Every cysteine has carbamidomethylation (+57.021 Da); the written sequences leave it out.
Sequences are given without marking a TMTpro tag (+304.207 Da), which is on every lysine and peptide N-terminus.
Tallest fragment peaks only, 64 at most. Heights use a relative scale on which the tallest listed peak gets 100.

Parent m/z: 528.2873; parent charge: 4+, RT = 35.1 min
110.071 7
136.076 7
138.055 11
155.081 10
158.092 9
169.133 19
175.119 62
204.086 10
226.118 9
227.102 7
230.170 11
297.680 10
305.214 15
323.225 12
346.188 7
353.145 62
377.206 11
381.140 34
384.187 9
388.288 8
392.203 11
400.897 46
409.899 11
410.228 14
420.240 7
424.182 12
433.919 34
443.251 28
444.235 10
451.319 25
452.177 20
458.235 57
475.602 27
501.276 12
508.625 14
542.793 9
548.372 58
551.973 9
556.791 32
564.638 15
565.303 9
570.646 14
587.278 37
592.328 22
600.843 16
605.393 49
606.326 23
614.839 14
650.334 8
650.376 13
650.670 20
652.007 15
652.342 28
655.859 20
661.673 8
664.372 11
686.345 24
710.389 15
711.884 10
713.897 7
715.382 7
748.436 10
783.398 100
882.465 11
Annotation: y(7) 783.398, y(1) 175.119, y(4) 458.235, y(5) 587.278, b(7)-NH3(2+) 556.791, b(9)(3+) 443.251, b(10)(3+) 475.602, y(6) 686.345, b(8)-NH3(2+) 606.326, b(9)-NH3(2+) 655.859, y(13)(2+) 710.389, intact tag 305.214, b(11)(3+) 508.625, b(8)(3+) 410.228, b(13)(3+) 570.646, b(8)(2+) 614.839, b(6)(2+) 501.276, b(7)(3+) 377.206, b(9)(2+) 664.372, y(8) 882.465, y(7)(2+) 392.203, internal GP 155.081, b(5)-NH3(2+) 444.235, internal PQ 226.118, y(3)-NH3 384.187, b(7)(2+) 565.303, y(1)-NH3 158.092, internal PE 227.102, b(3)(2+) 346.188, b(1) 420.240
Candidate: DRDGRPQVVPVEGPER (confidence 0.99)
Formula: C83[13C]7H149N27[15N]2O29
Cleavages seen: 11 of 15
From protein: Tenascin-X (TNXB, P22105)
Protein positions: 1195-1210
Stretches of unproven order: R2-D3, G4-P6, P14-E15

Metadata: The sample was obtained from Homo sapiens. The protease here was trypsin. Run on Orbitrap Exploris 480, fragmented with HCD.